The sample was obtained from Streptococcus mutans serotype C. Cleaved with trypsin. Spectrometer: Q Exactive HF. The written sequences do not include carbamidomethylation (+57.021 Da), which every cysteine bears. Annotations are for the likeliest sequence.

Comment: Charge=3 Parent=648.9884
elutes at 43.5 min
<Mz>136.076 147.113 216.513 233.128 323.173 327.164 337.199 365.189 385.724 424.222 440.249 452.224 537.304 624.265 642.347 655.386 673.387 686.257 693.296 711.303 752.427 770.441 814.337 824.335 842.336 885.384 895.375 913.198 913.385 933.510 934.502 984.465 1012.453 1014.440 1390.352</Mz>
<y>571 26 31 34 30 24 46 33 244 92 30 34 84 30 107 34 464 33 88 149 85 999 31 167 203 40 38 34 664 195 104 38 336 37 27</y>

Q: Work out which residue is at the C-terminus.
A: K = lysine.

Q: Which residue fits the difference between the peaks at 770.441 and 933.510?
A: A residue mass of 163.063, that of tyrosine (Y), matches the observed gap of 163.069.

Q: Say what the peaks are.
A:
ion	m/z
y1	147.113
y6	673.387
y6²⁺	337.199
y7	770.441
y7²⁺	385.724
y8	933.510
b4	365.189
b5	452.224
b7	624.265
b8	711.303
b9	842.336
b10	913.385
b11	1012.453
y6-H2O	655.386
y7-H2O	752.427
b8-H2O	693.296
b9-H2O	824.335
b10-H2O	895.375
a10	885.384
internal PPQ	323.173
internal PQT	327.164
internal PPQT	424.222
internal PQTL	440.249
internal PPQTL	537.304
Y immonium	136.076

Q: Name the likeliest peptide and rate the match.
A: AGVHSGDSMAVYPPQTLSK
Confidence: 0.99
Also possible: none found

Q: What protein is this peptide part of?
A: Carbamoyl phosphate synthase large chain (carB, Q8DUP3), residues 776 to 794.